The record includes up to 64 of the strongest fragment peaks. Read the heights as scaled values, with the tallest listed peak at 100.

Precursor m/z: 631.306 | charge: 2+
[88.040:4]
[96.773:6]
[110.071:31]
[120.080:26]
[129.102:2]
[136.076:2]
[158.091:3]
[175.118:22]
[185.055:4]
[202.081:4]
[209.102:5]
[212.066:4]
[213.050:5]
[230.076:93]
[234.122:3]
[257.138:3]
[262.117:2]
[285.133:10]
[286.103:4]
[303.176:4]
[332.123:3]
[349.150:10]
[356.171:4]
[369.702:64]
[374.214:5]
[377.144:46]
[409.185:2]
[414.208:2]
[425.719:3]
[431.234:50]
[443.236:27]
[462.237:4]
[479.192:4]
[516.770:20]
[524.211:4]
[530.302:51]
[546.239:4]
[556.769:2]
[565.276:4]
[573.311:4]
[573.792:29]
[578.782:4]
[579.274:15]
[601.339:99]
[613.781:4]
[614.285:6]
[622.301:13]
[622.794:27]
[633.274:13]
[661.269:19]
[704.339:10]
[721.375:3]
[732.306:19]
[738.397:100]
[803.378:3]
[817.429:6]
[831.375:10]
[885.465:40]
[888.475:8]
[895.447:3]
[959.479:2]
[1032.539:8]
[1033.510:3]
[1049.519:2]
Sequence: DNFFHAVGAQR
Chance of being right: 99%
Molecular formula: C56H80N18O16
Neutral mass: 1260.597 Da
Residues whose order the peaks leave open: none
Peak labels: y1 +R = 175.118 | y2 +Q = 303.176 | y3 +A = 374.214 | y4 +G = 431.234 | y5 +V = 530.302 | y6 +A = 601.339 | y7 +H = 738.397 | y7++ = 369.702 | y8 +F = 885.465 | y8++ = 443.236 | y9 +F = 1032.539 | y9++ = 516.770 | y10++ +N = 573.792 | b2 +DN = 230.076 | b3 +F = 377.144 | b4 +F = 524.211 | b5 +H = 661.269 | b6 +A = 732.306 | b7 +V = 831.375 | y1-NH3 = 158.091 | y4-NH3 = 414.208 | y5-NH3++ = 257.138 | y7-NH3 = 721.375 | y10-NH3++ = 565.276 | b2-H2O = 212.066 | b2-NH3 = 213.050 | a1 = 88.040 | a2 = 202.081 | a3 = 349.150 | a5 = 633.274 | a7 = 803.378 | parent-H2O++ = 622.301 | parent-NH3++ = 622.794 | internal-HA = 209.102 | internal-NF-CO = 234.122 | internal-NF = 262.117 | internal-FH = 285.133 | internal-FHA = 356.171 | internal-NFF = 409.185 | immonium H = 110.071 | immonium F = 120.080

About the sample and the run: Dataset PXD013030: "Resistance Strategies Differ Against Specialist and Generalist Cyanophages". Experimental condition: organism: Synechococcus; treatment: cyanophage infection. Enzyme used for proteolysis: trypsin. The mass spectrometer used was Q Exactive, with HCD as the fragmentation method.